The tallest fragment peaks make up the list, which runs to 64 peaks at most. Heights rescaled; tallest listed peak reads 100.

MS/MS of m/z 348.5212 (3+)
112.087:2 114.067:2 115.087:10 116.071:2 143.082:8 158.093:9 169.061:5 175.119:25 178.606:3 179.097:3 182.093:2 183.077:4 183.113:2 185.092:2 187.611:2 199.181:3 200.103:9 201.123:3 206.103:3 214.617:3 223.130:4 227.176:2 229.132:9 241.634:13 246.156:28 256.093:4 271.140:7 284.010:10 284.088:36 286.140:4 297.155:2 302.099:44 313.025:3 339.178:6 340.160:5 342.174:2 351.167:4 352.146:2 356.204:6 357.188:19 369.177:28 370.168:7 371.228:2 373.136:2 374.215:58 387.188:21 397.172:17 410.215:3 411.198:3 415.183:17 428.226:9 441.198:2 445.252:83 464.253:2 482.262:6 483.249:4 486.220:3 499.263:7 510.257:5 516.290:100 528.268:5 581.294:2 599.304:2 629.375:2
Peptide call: EGDLIAAQAR (99%)
Modified residues: none; Chemical formula: C43H74N14O16; Monoisotopic mass: 1042.5407 Da; Explained intensity: 81%
Peak assignments: Imm-R-NH3 112.09; AA-CO internal 115.09; AA internal 143.08; y_1-NH3 158.09; b_2-H2O 169.06; y_1 175.12; y_3-NH3 2+ 179.10; y_3 2+ 187.61; LI-CO internal 199.18; AQ internal 200.10; y_4-NH3 2+ 214.62; y_4 2+ 223.13; LI internal 227.18; y_2-NH3 229.13; y_2 246.16; AAQ internal 271.14; b_3-H2O 284.09; GDL internal 286.14; b_3 302.10; y_3-H2O 356.20; y_3-NH3 357.19; y_3 374.22; a_4 387.19; b_4-H2O 397.17; b_4 415.18; y_4-NH3 428.23; y_4 445.25; y_5-NH3 499.26; b_5-H2O 510.26; y_5 516.29; b_5 528.27; b_6-H2O 581.29; b_6 599.30; y_6 629.38

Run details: Organism: Homo sapiens. Proteins were digested with trypsin. Peptide fragmentation: HCD.